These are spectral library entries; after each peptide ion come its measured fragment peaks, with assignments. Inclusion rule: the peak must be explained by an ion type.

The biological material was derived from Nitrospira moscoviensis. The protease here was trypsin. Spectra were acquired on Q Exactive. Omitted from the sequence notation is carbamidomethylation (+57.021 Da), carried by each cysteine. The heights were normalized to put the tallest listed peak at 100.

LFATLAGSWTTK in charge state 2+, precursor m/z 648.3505
120.080 83 immonium F
129.102 12 y1-H2O
130.085 4 y1-NH3
145.096 3 int(AT-CO)
147.112 9 y1
159.091 13 immonium W
173.091 8 int(AT)
185.128 4 int(LA)
187.143 6 int(TL-CO)
191.117 4 int(FA-CO)
197.127 7 int(TL-H2O)
215.138 6 int(TL)
216.097 3 int(AGS)
219.112 8 int(FA)
230.149 3 y2-H2O
233.163 100 a2
248.160 13 y2
261.158 60 b2
268.164 14 int(ATL-H2O)
286.174 6 int(ATL)
302.149 15 int(FAT-H2O)
320.159 7 int(FAT)
332.195 11 b3
349.206 20 y3
415.231 12 b4-H2O
433.243 4 b4
535.284 11 y4
622.320 7 y5
661.330 3 y6-H2O
679.338 32 y6
750.375 39 y7
863.456 17 y8
964.504 14 y9
1017.534 5 y10-H2O
1035.538 24 y10
Confidence: almost certain, 99%

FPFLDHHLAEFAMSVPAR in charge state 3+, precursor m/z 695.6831
175.118 81 y1
185.127 20 int(LA)
217.134 100 a2
245.127 46 b2
251.148 26 int(HL)
326.182 63 y3-NH3
343.209 50 y3
430.725 23 y8-H2O²⁺
529.309 82 y5
530.761 51 b9-H2O²⁺
604.302 35 b10²⁺
660.351 78 y6
731.385 54 y7
733.373 38 y13²⁺
878.462 26 y8
920.977 24 y16²⁺
1007.500 29 b8
1078.540 61 b9
1191.616 34 y11
Confidence: almost certain, 99%